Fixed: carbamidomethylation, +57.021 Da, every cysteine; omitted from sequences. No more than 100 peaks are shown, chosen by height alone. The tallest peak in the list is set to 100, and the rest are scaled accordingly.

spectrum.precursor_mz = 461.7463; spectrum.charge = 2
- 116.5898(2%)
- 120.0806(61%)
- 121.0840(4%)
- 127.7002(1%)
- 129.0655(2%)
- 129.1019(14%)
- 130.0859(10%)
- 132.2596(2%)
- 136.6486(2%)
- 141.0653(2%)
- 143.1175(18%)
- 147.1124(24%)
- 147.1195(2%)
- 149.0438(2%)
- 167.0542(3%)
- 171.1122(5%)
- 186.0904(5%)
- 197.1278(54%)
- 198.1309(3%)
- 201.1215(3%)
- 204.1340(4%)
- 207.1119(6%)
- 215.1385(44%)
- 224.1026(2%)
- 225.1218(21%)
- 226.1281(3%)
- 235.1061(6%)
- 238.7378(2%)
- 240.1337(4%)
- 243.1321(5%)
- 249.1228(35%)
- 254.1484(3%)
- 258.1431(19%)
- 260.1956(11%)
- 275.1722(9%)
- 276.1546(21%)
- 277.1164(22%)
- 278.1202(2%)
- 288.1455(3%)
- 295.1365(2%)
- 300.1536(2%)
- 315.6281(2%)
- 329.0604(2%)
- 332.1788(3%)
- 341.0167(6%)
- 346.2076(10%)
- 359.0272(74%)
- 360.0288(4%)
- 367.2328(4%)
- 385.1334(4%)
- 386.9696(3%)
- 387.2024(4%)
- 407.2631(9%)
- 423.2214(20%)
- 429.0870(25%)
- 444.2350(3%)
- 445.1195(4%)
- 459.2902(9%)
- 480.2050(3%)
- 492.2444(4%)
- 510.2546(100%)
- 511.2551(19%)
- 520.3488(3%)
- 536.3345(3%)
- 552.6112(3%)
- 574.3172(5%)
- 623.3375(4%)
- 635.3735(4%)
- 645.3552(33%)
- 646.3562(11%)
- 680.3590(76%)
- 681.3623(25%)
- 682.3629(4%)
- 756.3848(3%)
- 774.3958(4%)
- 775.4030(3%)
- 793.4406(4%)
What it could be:
- ELGLSFQ(deam)K [0.99]
Chemical formula: C42H67N9O14 | Error: -2.9 ppm | Cleavages seen: 7 of 7 | Source protein: Protein PALS1 (PALS1, Q8N3R9) | Residues: 368-375 | Protein's organism: Homo sapiens | Precursor neutral mass: 921.478 Da
Marked peaks:
* 147.1124 = y1+ +K
* 276.1546 = y2+ +Q(deam)
* 423.2214 = y3+ +F
* 510.2546 = y4+ +S
* 623.3375 = y5+ +L
* 680.3590 = y6+ +G
* 793.4406 = y7+ +L
* 243.1321 = b2+ +EL
* 300.1536 = b3+ +G
* 129.1019 = y1-H2O+
* 130.0859 = y1-NH3+
* 258.1431 = y2-H2O+
* 492.2444 = y4-H2O+
* 225.1218 = b2-H2O+
* 215.1385 = a2+
* 143.1175 = internal LG-CO
* 171.1122 = internal LG
* 201.1215 = internal LS
* 207.1119 = internal SF-CO
* 235.1061 = internal SF
* 249.1228 = internal FQ(deam)-CO
* 277.1164 = internal FQ(deam)
* 120.0806 = imm(F)
* 121.0840 = imm(F) M+1
* 278.1202 = internal FQ(deam) M+1
* 511.2551 = y4+ M+1
* 681.3623 = y6+ M+1
* 682.3629 = y6+ M+2

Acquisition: The biological material was derived from Homo sapiens. The peptides result from digestion with trypsin. MS/MS fragmentation: HCD.